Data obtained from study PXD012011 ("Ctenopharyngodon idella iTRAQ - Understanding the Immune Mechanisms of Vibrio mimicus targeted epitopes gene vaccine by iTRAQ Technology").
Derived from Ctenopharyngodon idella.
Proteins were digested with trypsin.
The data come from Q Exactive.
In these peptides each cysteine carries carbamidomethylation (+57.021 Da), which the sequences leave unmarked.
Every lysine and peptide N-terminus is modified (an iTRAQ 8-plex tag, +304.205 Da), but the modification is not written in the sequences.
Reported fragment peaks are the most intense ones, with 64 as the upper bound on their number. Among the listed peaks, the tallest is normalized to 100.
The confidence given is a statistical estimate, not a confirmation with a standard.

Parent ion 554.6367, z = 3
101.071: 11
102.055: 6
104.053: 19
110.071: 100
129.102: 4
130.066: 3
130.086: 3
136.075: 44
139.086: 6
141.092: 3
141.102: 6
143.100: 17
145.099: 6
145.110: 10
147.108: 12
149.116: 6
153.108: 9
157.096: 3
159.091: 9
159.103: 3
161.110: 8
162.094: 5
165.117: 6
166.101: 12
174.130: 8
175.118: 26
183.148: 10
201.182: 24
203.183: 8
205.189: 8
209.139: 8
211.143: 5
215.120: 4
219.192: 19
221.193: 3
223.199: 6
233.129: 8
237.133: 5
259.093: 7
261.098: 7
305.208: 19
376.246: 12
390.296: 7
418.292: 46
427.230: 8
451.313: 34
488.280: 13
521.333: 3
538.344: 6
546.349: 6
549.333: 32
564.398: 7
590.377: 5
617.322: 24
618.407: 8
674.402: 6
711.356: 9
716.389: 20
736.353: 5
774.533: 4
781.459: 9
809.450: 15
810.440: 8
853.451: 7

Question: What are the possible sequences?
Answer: IMPYHVEALER
Probability correct: 99%

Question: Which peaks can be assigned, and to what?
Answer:
ion	m/z
imm E	102.055
imm M	104.053
imm H	110.071
imm Y	136.075
y1	175.118
HV-CO internal	209.139
HV internal	237.133
a1	390.296
b1	418.292
y7++	427.230
y4	488.280
a2	521.333
b2	549.333
y5	617.322
y6	716.389
a4	781.459
b4	809.450
y7	853.451

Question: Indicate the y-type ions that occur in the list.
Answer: y1, y4, y5, y6 and y7.

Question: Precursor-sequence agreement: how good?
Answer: The computed m/z is 554.6377; the error is therefore -1.9 ppm.